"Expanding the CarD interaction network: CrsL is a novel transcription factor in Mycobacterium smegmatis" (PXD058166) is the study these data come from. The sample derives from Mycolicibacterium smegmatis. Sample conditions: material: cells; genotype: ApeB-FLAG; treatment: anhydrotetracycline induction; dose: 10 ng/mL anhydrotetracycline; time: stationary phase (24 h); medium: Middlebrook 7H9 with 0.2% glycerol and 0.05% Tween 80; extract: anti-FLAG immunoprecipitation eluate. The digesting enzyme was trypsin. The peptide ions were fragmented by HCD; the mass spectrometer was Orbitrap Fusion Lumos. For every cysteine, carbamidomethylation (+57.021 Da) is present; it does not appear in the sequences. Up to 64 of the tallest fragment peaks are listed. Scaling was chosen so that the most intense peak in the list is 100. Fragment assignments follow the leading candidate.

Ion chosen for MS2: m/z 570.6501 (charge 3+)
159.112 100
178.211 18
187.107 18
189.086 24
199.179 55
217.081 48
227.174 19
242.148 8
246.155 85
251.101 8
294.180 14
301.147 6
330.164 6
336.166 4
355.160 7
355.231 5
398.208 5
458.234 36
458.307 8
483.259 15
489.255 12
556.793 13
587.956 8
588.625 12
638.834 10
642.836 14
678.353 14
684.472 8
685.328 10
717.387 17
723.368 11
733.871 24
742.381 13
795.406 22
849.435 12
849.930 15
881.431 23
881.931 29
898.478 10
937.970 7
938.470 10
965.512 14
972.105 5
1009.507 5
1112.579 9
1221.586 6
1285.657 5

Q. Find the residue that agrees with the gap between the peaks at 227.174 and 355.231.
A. Spacing 128.057 -> glutamine (Q), residue mass 128.059.

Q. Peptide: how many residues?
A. Length: 16 residues.

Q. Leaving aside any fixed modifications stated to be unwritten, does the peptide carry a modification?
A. None.

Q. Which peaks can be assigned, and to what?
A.
246.155,y2
199.179,a2
458.234,y4
733.871,y14-17(2+)
795.406,y7
227.174,b2
483.259,y9(2+)
965.512,y9
678.353,y13(2+)
642.836,y12(2+)
742.381,y14(2+)
556.793,y10(2+)
1112.579,y10
242.148,int. LQ
301.147,int. QAT
355.231,b3
398.208,y7(2+)

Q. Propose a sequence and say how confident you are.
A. LLQATAFGLSHIPDAR - confident, 99%

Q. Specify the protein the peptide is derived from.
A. Caax amino protease family protein (MSMEG_5821, A0R4G2), residues 144 to 159 (not unique: other genes encoding it, 1).